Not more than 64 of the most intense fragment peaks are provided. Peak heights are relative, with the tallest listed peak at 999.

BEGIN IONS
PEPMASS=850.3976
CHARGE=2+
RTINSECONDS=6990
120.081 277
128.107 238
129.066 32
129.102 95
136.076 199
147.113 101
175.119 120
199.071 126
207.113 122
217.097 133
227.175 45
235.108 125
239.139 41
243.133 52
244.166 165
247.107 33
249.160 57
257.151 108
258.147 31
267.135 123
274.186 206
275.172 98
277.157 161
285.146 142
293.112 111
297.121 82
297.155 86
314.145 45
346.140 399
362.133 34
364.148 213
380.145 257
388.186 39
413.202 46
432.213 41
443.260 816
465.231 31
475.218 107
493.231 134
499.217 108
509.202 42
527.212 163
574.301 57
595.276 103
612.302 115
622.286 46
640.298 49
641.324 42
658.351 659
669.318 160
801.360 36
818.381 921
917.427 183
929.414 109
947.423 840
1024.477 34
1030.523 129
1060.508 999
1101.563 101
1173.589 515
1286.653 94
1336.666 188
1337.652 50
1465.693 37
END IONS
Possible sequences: {"FSEYLLEC[+57.0215]PSAEVR": "90%"}
PTMs: carbamidomethylation on C8
Calculated mass: 1698.7923 Da
Matched intensity: 68%
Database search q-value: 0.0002
Protein: Ubiquitin carboxyl-terminal hydrolase 9X (Usp9x, P70398)
Protein positions: 2100-2113
Species: Mus musculus
Residues whose order the peaks leave open: F1-S2, P9-E12
Interpreted peaks:
mz,ion
1060.508,y9
818.381,y7
947.423,y8
658.351,y6
1173.589,y10
346.140,b3-H2O
120.081,imm(F)
380.145,int SEY
364.148,b3
274.186,y2
136.076,imm(Y)
1336.666,y11
527.212,b4
277.157,int YL
493.231,int SEYL
217.097,b2-H2O
235.108,b2
207.113,a2
175.119,y1
612.302,a5
293.112,int EY
929.414,y8-H2O
499.217,a4
249.160,int YL-CO
243.133,int LE
640.298,b5
622.286,b5-H2O
227.175,int LL
509.202,b4-H2O
641.324,y6-NH3
1465.693,y12
801.360,y7-NH3
362.133,int SEY-H2O

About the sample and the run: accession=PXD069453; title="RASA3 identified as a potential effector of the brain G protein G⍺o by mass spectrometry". Sample species: Mus musculus. Sample conditions: material: whole brain lysate immunoprecipitate; treatment: anti-Gαo IP, GTPγS; dose: 100 µM nucleotide; extract: gel plug in-gel tryptic digest. Digestion of the proteins employed trypsin. Measured on Q Exactive Plus.